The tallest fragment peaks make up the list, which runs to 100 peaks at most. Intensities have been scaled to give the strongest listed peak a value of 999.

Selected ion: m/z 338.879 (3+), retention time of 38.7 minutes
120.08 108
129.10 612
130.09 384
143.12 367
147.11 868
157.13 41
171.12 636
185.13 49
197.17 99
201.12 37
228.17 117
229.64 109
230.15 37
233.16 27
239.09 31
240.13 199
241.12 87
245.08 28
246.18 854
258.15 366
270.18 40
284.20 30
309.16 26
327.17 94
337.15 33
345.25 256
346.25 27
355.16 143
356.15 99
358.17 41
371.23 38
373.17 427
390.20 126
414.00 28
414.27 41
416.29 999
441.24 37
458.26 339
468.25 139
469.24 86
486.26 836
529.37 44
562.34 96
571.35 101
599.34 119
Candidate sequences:
#1 KEDILAVVK - 99%
Modified residues: none
Share of listed intensity explained: 78%
Backbone bonds with an ion: 7 of 8
Protein match: DNA-directed RNA polymerase subunit beta (rpoB, Q57CP8)
Position in protein: 432-440
Measured neutral mass: 1013.615 Da
Peak identities: 416.29 (y_4) | 147.11 (y_1) | 246.18 (y_2) | 486.26 (b_4) | 129.10 (y_1-H2O) | 373.17 (b_3) | 130.09 (y_1-NH3) | 258.15 (b_2) | 458.26 (a_4) | 345.25 (y_3) | 240.13 (b_2-H2O) | 355.16 (b_3-H2O) | 468.25 (b_4-H2O) | 599.34 (b_5) | 228.17 (y_2-H2O) | 571.35 (a_5) | 356.15 (b_3-NH3) | 241.12 (b_2-NH3) | 185.13 (internal-LA) | 529.37 (y_5) | 157.13 (internal-LA-CO) | 270.18 (internal-AVV) | 230.15 (a_2) | 284.20 (internal-LAV) | 245.08 (internal-ED)

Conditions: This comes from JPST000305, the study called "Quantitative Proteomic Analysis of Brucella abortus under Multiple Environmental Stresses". This one is from Brucella abortus. Experimental condition: strain: 104-M; material: cells. Proteins were digested with trypsin. Acquisition instrument: Q Exactive.